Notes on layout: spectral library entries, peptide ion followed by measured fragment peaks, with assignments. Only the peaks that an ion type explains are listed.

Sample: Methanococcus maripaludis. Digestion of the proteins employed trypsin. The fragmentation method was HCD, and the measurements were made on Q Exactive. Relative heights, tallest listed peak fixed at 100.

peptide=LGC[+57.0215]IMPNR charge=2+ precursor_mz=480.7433
[70.066, 9] (immonium P)
[86.097, 100] (immonium L/I)
[104.053, 4] (immonium M)
[112.088, 3] (immonium R-17)
[133.043, 45] (immonium C(cam))
[143.118, 9] (a_2)
[158.093, 2] (y_1-17)
[171.113, 13] (b_2)
[175.119, 22] (y_1)
[190.065, 3] (internal GC[+57.0215]-28)
[212.103, 2] (internal PN)
[218.060, 10] (internal GC[+57.0215])
[229.101, 2] (internal MP)
[246.128, 27] (internal C[+57.0215]I-28)
[272.137, 3] (y_2-17)
[274.123, 10] (internal C[+57.0215]I)
[303.149, 9] (a_3)
[331.144, 36] (b_3)
[368.203, 3] (y_3-18)
[369.189, 16] (y_3-17)
[386.215, 57] (y_3)
[387.177, 3] (y_6-17^2)
[395.691, 3] (y_6^2)
[500.229, 5] (y_4-17)
[517.257, 67] (y_4)
[630.341, 43] (y_5)
[790.372, 12] (y_6)
[847.393, 26] (y_7)
Match confidence: confident